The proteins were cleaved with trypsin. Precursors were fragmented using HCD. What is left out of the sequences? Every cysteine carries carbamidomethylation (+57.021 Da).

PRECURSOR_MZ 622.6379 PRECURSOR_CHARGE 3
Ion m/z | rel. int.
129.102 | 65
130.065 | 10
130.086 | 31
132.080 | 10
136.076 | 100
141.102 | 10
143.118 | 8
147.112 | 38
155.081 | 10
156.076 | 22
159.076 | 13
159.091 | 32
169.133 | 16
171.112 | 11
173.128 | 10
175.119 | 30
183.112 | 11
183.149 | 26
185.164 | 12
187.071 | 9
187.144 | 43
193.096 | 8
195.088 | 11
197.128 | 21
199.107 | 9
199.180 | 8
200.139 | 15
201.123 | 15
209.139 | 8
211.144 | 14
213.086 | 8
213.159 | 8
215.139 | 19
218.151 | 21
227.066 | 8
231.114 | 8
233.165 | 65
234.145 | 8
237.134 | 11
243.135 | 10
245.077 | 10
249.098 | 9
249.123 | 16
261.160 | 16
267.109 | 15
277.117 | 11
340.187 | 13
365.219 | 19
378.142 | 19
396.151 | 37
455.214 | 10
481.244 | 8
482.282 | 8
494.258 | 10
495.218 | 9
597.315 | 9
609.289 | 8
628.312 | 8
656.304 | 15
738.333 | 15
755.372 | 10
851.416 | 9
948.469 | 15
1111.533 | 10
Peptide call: FIEEHVYPLEDEFAK
Reliability: 99%
Theoretical neutral mass: 1864.8883 Da | Mass error: +1.9 ppm | Intensity explained: 53% | Bond coverage: 11 of 14 | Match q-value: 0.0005 | Neutral mass: 1864.892 Da | Residues the ladder does not order: F1-I2, E3-H5
Labelled peaks: 129.10 y1-H2O+, 130.09 y1-NH3+, 136.08 immonium Y, 147.11 y1+, 183.11 y3++, 200.14 y2-H2O+, 201.12 y2-NH3+, 218.15 y2+, 233.17 a2+, 261.16 b2+, 340.19 int(PLE), 365.22 y3+, 378.14 int(EEH-H2O), 396.15 int(EEH), 455.21 int(PLED), 494.26 y4+, 495.22 int(EEHV), 609.29 y5+, 628.31 a5+, 656.30 b5+, 738.33 y6+, 755.37 b6+, 851.42 y7+, 948.47 y8+, 1111.53 y9+